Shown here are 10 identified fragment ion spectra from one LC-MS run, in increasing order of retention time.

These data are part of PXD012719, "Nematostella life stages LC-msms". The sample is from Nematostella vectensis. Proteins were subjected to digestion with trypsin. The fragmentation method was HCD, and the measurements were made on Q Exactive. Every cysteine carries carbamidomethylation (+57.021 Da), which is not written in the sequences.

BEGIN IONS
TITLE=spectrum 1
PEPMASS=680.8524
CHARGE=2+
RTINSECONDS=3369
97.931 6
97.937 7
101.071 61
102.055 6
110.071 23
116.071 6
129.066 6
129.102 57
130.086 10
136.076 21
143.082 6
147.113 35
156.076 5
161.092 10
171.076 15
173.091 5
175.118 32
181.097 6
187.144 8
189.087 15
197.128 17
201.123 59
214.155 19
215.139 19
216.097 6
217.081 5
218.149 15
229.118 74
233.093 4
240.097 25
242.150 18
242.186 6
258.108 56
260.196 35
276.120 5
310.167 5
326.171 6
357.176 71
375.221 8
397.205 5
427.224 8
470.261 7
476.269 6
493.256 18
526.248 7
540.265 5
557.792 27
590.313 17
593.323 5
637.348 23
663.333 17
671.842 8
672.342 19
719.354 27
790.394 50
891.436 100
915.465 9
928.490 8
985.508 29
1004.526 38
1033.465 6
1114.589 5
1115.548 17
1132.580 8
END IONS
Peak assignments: y1 147.113; y2 260.196; y3 375.221; y4 476.269; y5 590.313; y6 719.354; y7 790.394; y8 891.436; y9 1004.526; y10 1132.580; b2 229.118; b3 357.176; b4 470.261; y1-H2O 129.102; y1-NH3 130.086; y2-H2O 242.186; y10-NH3 1115.548; y10-H2O++ 557.792; a2 201.123; prec-H2O++ 671.842; prec-NH3++ 672.342; int TA 173.091; int LT-CO 187.144; int TD-CO 189.087; int LT-H2O 197.128; int QL-CO 214.155; int LT 215.139; int NT 216.097; int TD 217.081; int EQ-H2O 240.097; int QL 242.150; int EQ 258.108; immonium Q 101.071; immonium E 102.055
Peptide matches:
  VEQLTAENTDLK [99%]
Measured neutral mass: 1359.690 Da; Residues the ladder does not order: V1-E2

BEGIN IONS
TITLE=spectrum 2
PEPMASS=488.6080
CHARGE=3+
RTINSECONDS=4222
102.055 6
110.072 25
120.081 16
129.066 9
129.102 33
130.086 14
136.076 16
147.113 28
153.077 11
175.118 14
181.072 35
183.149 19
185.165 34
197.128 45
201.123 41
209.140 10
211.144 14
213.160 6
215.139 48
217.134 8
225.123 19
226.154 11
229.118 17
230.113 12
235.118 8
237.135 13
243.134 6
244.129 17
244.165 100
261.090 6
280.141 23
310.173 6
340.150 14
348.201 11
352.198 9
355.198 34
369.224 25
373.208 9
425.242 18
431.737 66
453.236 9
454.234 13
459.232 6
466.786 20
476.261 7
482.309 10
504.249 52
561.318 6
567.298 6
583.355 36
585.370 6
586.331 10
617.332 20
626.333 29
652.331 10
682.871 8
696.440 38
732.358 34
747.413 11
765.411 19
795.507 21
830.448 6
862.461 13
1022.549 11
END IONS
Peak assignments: y1 147.113; y8 1022.549; y10++ 626.333; y11++ 682.871; b2 213.160; y1-H2O 129.102; y1-NH3 130.086; y9-NH3++ 567.298; y10-H2O++ 617.332; b4-NH3 425.242; a2 185.165; immonium E 102.055; immonium Y 136.076
Peptide matches:
  VLTQEEVKNYLK [90%]
Measured neutral mass: 1462.802 Da; Residues the ladder does not order: T3-Q4, E5-L11

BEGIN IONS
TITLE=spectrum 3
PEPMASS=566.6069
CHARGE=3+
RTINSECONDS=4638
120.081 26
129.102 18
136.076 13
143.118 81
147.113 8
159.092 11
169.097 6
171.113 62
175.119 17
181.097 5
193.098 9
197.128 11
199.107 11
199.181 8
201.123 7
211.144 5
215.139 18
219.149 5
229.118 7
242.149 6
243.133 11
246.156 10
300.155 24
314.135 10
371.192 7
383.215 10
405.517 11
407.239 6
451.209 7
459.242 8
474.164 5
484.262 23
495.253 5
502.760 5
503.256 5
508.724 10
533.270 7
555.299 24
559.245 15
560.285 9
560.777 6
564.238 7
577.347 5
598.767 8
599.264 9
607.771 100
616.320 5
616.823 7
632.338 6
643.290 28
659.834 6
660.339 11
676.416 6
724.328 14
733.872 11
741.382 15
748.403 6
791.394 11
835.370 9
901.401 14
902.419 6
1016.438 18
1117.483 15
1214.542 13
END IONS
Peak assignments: y1 175.119; y2 246.156; y3 383.215; y4 484.262; y5 555.299; y6 741.382; y6++ 371.192; y7 901.401; y7++ 451.209; y8 1016.438; y8++ 508.724; y9 1117.483; y9++ 559.245; y10++ 607.771; y11++ 643.290; b2 171.113; b3 300.155; b11 1214.542; y10-H2O++ 598.767; y10-NH3++ 599.264; a2 143.118; int AP 169.097; int PT-H2O 181.097; int PT 199.107; int LE-CO 215.139; int LE 243.133; int PTD 314.135; int PTDC 474.164; immonium W 159.092
Peptide matches:
  GLELAPTDCWATHAR [99%]
Measured neutral mass: 1696.799 Da; Residues the ladder does not order: G1-L2

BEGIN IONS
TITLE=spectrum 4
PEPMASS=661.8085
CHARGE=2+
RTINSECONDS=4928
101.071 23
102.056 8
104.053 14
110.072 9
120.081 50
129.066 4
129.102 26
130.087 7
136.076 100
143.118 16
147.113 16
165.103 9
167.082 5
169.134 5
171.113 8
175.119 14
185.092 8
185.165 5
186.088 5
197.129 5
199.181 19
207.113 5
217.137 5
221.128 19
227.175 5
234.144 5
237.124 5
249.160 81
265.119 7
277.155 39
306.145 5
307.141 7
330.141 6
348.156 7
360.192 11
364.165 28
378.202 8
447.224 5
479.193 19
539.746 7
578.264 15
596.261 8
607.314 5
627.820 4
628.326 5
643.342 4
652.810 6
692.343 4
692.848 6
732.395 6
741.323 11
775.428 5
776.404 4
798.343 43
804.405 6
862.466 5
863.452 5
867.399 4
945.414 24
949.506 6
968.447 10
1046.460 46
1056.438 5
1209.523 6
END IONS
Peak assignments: y1 147.113; y2 307.141; y3 364.165; y4 479.193; y5 578.264; y6 741.323; y7 798.343; y8 945.414; y9 1046.460; y10 1209.523; b2 277.155; b3 378.202; y1-H2O 129.102; y1-NH3 130.087; y10-H2O++ 596.261; b3-H2O 360.192; a2 249.160; int YT-CO 237.124; int YT 265.119; int TFG 306.145; immonium F 120.081; immonium Y 136.076
Peptide matches:
  IYTFGYVDGCK [99%]
Measured neutral mass: 1321.602 Da; Residues the ladder does not order: none

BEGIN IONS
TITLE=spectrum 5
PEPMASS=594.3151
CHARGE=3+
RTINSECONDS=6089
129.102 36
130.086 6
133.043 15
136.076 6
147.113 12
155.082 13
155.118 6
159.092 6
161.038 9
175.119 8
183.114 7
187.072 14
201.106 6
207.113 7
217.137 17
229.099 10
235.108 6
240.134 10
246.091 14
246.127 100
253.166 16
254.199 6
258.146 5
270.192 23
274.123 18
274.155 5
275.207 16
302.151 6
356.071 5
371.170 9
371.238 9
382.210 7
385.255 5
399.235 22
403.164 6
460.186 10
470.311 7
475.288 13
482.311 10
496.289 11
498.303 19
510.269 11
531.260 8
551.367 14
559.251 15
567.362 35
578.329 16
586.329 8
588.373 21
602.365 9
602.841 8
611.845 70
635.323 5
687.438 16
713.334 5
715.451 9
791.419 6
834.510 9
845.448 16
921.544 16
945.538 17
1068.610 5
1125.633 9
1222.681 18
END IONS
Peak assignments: y1 147.113; y2 275.207; y4 475.288; y5 588.373; y6 687.438; y7 834.510; y8 921.544; y9 1068.610; y10 1125.633; y11 1222.681; y11++ 611.845; b2 274.123; b3 403.164; b4 460.186; b5 559.251; b7 713.334; y1-H2O 129.102; y1-NH3 130.086; y11-H2O++ 602.841; a1 133.043; a2 246.127; a5 531.260; int PG 155.082; int EG 187.072; int FS-CO 207.113; int FS 235.108; int EK-H2O 240.134; int EK 258.146; int PGF 302.151; int PGFSFV 635.323
Peptide matches:
  CIEGVPGFSFVLAEKK [99%]
Measured neutral mass: 1779.923 Da; Residues the ladder does not order: C1-I2, A13-E14

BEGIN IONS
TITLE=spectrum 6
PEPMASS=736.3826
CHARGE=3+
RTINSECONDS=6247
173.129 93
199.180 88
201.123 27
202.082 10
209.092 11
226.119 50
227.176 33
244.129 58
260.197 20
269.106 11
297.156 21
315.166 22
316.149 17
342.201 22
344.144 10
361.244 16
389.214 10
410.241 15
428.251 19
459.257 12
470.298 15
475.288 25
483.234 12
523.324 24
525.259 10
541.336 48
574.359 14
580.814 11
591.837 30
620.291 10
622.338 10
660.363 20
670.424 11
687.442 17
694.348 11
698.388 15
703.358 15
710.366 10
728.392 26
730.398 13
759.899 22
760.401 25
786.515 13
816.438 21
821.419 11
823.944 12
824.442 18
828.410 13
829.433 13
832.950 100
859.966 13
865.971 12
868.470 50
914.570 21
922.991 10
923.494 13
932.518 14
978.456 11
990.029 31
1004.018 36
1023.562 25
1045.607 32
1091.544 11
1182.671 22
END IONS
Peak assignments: y4 389.214; y7 728.392; y8 829.433; y18++ 1004.018; b2 201.123; b3 316.149; a2 173.129
Peptide matches:
  TVDLDYTTLDKLTPEINAGK [90%]
Measured neutral mass: 2206.126 Da; Residues the ladder does not order: T1-V2, L4-L12, P14-I16, N17-K20

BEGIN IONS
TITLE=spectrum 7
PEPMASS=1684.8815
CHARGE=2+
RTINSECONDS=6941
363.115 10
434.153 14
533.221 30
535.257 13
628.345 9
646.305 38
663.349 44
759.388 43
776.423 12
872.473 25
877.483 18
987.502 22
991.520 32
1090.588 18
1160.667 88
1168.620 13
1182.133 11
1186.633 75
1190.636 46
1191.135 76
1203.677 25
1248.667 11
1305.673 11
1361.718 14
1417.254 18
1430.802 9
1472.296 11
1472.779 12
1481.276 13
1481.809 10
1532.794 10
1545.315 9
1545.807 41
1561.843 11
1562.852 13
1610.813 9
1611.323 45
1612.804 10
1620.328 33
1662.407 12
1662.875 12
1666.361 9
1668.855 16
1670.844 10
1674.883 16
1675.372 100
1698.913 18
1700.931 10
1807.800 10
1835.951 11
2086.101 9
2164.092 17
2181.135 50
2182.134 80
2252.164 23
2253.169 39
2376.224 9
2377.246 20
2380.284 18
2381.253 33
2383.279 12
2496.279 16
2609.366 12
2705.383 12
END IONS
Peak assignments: y4 535.257; y5 663.349; y22++ 1305.673; b3 363.115; b4 434.153; b5 533.221; b6 646.305; b7 759.388; b8 872.473; b9 987.502; b11 1186.633; b15 1668.855; y13-H2O 1545.807; b11-H2O 1168.620; b26-H2O++ 1472.779
Peptide matches:
  MACAVLLLDKAPTFHHM(ox)QVLVNTVKQEMK [90%]
Measured neutral mass: 3367.748 Da; Residues the ladder does not order: M1-C3, K10-A11, P12-H15, H16-V24, Q26-K29

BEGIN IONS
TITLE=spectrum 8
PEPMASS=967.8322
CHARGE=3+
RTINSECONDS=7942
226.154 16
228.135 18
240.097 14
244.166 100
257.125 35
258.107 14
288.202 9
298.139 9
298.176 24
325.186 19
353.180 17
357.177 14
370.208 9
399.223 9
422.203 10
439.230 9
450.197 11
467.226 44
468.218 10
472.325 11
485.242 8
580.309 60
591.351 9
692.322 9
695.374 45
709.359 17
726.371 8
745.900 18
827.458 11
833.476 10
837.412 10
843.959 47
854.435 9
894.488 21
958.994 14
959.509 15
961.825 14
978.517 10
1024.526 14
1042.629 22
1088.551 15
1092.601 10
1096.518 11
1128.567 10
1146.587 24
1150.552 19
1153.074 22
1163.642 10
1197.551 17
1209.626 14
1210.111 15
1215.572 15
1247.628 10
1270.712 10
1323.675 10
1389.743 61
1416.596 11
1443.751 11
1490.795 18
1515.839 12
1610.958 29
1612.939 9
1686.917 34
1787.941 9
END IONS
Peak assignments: y2 244.166; y5 591.351; y7 833.476; y9 1092.601; y10 1163.642; y12 1389.743; y12++ 695.374; y13 1490.795; y13++ 745.900; y15 1686.917; y15++ 843.959; y16 1787.941; y16++ 894.488; y17++ 958.994; y18++ 1024.526; y19++ 1088.551; y20++ 1153.074; y21++ 1209.626; b3 257.125; b4 370.208; b7 726.371; b8 854.435; b11 1215.572; y2-H2O 226.154; b3-NH3 240.097; b4-NH3 353.180; b5-NH3 467.226; b6-NH3 580.309; b7-NH3 709.359; b8-NH3 837.412; b10-H2O 1096.518; b11-H2O 1197.551; prec-H2O+++ 961.825; int LN 228.135; int EQ 258.107; int PEA 298.139; int TPV 298.176; int NLE 357.177; int TPVT 399.223
Peptide matches:
  QGALNLEQMETPVTPEAMKELFSIPK [99%]
Measured neutral mass: 2900.475 Da; Residues the ladder does not order: Q1-A3, P12-V13, P15-E16, M18-K19, E20-L21, F22-I24, P25-K26

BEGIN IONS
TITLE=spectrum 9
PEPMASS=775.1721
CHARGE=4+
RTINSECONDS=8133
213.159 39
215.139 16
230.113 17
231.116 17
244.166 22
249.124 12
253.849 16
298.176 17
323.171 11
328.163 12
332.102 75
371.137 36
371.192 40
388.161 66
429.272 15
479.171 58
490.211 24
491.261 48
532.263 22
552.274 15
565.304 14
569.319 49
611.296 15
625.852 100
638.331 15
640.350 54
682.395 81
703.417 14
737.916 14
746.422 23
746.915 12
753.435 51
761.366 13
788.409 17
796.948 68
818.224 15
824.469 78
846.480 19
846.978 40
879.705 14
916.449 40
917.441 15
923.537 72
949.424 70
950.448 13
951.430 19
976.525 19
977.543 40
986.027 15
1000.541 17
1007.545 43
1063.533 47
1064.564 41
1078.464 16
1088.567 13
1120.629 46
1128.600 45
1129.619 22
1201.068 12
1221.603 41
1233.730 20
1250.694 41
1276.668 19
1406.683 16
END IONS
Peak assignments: y5 569.319; y6 640.350; y7 753.435; y8 824.469; y9 923.537; y13 1250.694; y13++ 625.852; y14++ 682.395; y15++ 746.422; y16++ 796.948; y17++ 846.480; b2 213.159; b8 703.417; b11 1000.541; b12 1128.600; y15-NH3++ 737.916; y19-H2O++ 976.525; int PAPG 323.171; int GGNV 328.163; int PAPGPA 491.261
Peptide matches:
  IVPAPGPAPEAQFMVTQIGGNVVALASVAHR [90%]
Measured neutral mass: 3096.659 Da; Residues the ladder does not order: I1-V2, P3-A8, P9-A11, F13-M14, G19-V22, S27-R31

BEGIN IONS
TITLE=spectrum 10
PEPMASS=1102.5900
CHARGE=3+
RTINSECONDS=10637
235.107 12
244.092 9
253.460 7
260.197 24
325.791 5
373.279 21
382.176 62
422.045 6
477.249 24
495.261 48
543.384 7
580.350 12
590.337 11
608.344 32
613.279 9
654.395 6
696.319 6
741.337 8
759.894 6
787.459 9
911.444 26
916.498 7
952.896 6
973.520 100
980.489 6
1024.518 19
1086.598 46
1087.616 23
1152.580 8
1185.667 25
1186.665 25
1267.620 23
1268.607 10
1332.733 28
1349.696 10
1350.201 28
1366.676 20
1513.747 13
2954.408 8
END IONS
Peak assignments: y2 260.197; y3 373.279; y5 543.384; y7 787.459; y8 916.498; y9 973.520; y10 1086.598; y11 1185.667; y12 1332.733; y25++ 1349.696; b2 235.107; b3 382.176; b4 495.261; b5 608.344; b4-H2O 477.249; b5-H2O 590.337; a5 580.350; int QD 244.092; int PGESLE 613.279; y11 M+1 1186.665; y25++ M+1 1350.201
Peptide matches:
  SFFLLPGESLEQGIIQDVFVLGEDEGLILK [90%]
Measured neutral mass: 3304.748 Da; Residues the ladder does not order: S1-F2, P6-V18, D24-E25, G26-L27, L29-K30